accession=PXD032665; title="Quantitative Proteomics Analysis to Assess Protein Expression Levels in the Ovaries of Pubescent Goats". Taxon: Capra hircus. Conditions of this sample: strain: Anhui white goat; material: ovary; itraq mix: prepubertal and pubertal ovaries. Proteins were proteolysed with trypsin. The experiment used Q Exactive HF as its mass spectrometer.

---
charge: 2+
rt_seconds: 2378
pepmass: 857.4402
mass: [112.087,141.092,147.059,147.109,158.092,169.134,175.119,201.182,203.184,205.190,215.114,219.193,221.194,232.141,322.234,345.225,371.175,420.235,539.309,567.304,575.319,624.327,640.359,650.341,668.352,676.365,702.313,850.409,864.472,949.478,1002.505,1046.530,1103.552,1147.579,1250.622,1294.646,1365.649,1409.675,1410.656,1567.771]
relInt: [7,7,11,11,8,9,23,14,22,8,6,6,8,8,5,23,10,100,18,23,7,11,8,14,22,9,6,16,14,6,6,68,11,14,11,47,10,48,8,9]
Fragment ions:
175.119: y1 +R
232.141: y2 +G
345.225: y3 +L
575.319: y5 +TE
676.365: y6 +T
850.409: y7 +C(pam)
949.478: y8 +V
1046.530: y9 +P
1147.579: y10 +T
1294.646: y11 +F
567.304: b2 +(itraq8)-DF
668.352: b3 +T
864.472: b5 +PV
158.092: y1-NH3
215.114: y2-NH3
650.341: b3-H2O
539.309: a2
640.359: a3
371.175: int(PVC(pam))
702.313: int(PVC(pam)TTE)
112.087: imm(R-NH3)
First choice: (itraq8)-DFTPVC(pam)TTELGR (0.90)
Modifications: an iTRAQ 8-plex tag on the N-terminus and propionamide on C6
Elemental formula: C67[13C]7H120N19[15N]O24S
Monoisotopic mass: 1712.8710 Da
Precursor error: -3.0 ppm
Intensity explained: 53%
Bonds covered: 10 of 11
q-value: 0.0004
Neutral mass: 1712.866 Da